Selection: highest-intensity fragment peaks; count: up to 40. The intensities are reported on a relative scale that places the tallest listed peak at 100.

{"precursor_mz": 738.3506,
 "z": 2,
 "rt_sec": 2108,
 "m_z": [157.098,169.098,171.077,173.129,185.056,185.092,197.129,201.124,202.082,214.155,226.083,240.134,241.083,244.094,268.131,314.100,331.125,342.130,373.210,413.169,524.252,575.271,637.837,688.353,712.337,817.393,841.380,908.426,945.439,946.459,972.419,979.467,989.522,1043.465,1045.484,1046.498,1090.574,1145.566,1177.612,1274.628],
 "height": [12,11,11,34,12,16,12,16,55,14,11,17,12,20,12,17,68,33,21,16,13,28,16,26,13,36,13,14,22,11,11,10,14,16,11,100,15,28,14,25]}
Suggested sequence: SNEVTQEISDSTR(+10)
Confidence in the match: high, 99%
Modified residues: a heavy SILAC label on R13
Chemical formula: C51[13C]6H96N14[15N]4O27
Matched intensity: 63%
Backbone bonds with an ion: 8 of 12
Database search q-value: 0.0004
Source protein: Mitogen-activated protein kinase kinase kinase kinase 3 (MAP4K3, Q8IVH8)
Position in protein: 845-857
Organism: Homo sapiens
Measured neutral mass: 1474.687 Da
Identified fragments:
| m/z | ion |
|---|---|
| 173.129 | VT-CO internal |
| 185.056 | b2-NH3+ |
| 201.124 | VT internal |
| 202.082 | b2+ |
| 226.083 | NE-H2O internal |
| 244.094 | NE internal |
| 314.100 | b3-NH3+ |
| 331.125 | b3+ |
| 373.210 | y3+ |
| 413.169 | b4-NH3+ |
| 575.271 | y5+ |
| 688.353 | y6+ |
| 817.393 | y7+ |
| 945.439 | y8+ |
| 1046.498 | y9+ |
| 1145.566 | y10+ |
| 1274.628 | y11+ |

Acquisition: Biological source: Homo sapiens. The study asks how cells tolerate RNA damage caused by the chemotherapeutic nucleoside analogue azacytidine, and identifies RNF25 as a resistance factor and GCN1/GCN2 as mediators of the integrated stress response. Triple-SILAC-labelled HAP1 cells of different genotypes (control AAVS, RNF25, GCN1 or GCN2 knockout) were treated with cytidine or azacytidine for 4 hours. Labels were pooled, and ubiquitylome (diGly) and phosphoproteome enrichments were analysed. Experimental condition: strain: HAP1; material: cells; dose: 5 µM; time: 4 hours; extract: diGly (ubiquitin remnant) peptide enrichment. For digestion, trypsin was used. Note that the data were acquired on Q Exactive Plus with HCD fragmentation.